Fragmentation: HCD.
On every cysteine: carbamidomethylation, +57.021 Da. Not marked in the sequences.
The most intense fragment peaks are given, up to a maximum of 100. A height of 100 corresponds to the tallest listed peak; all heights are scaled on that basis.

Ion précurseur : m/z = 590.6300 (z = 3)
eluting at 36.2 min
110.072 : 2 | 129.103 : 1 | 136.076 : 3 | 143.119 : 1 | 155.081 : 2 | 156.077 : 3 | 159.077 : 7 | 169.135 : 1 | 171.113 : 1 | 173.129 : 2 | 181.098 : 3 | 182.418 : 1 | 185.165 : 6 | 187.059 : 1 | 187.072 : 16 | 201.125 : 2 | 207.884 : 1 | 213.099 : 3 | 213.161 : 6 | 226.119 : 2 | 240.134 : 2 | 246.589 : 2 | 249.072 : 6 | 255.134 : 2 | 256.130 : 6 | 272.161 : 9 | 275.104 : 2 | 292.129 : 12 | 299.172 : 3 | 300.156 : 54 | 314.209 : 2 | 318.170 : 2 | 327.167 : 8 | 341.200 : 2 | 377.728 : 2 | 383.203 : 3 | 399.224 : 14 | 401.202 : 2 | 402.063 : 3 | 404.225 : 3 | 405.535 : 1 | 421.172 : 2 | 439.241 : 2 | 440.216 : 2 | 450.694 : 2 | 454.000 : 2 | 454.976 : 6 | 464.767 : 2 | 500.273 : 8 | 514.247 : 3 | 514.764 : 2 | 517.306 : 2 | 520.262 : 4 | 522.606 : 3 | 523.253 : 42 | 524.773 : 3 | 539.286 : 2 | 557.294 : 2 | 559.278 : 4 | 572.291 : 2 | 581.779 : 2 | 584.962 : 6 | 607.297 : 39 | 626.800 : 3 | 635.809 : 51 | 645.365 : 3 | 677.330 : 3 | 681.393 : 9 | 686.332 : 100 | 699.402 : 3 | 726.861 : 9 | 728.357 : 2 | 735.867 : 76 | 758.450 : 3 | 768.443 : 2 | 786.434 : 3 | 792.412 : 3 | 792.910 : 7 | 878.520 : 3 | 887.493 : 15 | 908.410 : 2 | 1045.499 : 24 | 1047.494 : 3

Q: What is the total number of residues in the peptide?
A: 18 residues in total.

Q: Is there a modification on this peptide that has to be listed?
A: No.

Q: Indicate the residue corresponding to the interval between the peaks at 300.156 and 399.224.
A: The gap is 99.068, which matches valine (V), residue mass 99.068.

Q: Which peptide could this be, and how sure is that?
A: DAIVTGPAPGSFHHGLGH
Probability: 99%
Alternatives: none found

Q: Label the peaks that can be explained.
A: 110.072 (imm. H); 143.119 (int(GL-CO)); 155.081 (int(GP)); 156.077 (y1+); 159.077 (a2+); 171.113 (int(GL)); 173.129 (int(VT-CO)); 185.165 (int(IV-CO)); 187.072 (b2+); 201.125 (int(VT)); 213.099 (y2+); 213.161 (int(IV)); 226.119 (int(GPA)); 256.130 (int(TGP)); 272.161 (a3+); 292.129 (int(GSF)); 300.156 (b3+); 314.209 (int(IVT)); 327.167 (int(TGPA)); 383.203 (y4+); 399.224 (b4+); 500.273 (b5+); 514.247 (y10-H2O++); 520.262 (y5+); 523.253 (y10++); 539.286 (b6-H2O+); 557.294 (b6+); 607.297 (y12++); 626.800 (y13-H2O++); 635.809 (y13++); 677.330 (y14-H2O++); 686.332 (y14++); 726.861 (y15-H2O++); 735.867 (y15++); 792.412 (y16++); 1045.499 (y10+)

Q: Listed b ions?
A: b2, b3, b4, b5 and b6.

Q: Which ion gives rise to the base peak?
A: What appears at m/z 686.332 is y14++, namely the last 14 residues (TGPAPGSFHHGLGH), charge 2+.

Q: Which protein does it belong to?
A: Ubinuclein-1 (UBN1, Q9NPG3), residues 1071 to 1088.

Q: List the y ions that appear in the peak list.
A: y1, y2, y4, y5, y10, y12, y13, y14, y15 and y16.